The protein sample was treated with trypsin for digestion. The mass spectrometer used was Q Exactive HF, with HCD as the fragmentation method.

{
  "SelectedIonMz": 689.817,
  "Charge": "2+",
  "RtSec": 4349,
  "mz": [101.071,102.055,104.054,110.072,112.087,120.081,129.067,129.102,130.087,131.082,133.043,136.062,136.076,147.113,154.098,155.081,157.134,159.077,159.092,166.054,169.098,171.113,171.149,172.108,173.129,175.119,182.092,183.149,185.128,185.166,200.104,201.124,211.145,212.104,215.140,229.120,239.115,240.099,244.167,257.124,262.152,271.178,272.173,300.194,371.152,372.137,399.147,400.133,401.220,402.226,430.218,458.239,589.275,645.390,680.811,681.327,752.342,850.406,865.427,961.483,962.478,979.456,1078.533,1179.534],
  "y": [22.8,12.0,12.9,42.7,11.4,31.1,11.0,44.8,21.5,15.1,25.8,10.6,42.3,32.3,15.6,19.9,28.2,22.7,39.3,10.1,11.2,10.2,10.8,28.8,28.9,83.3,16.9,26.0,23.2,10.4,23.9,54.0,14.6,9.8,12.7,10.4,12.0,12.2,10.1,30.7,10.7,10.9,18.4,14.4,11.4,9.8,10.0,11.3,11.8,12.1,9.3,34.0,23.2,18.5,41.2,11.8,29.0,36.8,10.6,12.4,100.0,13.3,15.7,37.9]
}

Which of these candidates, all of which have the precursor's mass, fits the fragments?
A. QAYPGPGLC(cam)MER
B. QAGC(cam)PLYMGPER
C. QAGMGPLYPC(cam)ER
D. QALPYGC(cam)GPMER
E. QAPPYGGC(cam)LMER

B, sequence QAGC(cam)PLYMGPER.

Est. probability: 0.99
Peak identities: 175.119 y1; 401.220 y3; 458.239 y4; 589.275 y5; 752.342 y6; 865.427 y7; 962.478 y8; 1179.534 y10; 200.104 b2; 257.124 b3; 182.092 b2-H2O; 239.115 b3-H2O; 240.099 b3-NH3; 399.147 b4-H2O; 400.133 b4-NH3; 101.071 a1; 172.108 a2; 680.811 prec-H2O++; 129.067 int(AG); 155.081 int(GP); 183.149 int(PL-CO); 211.145 int(PL); 102.055 immonium E; 104.054 immonium M; 112.087 immonium R-NH3; 133.043 immonium C(cam); 136.076 immonium Y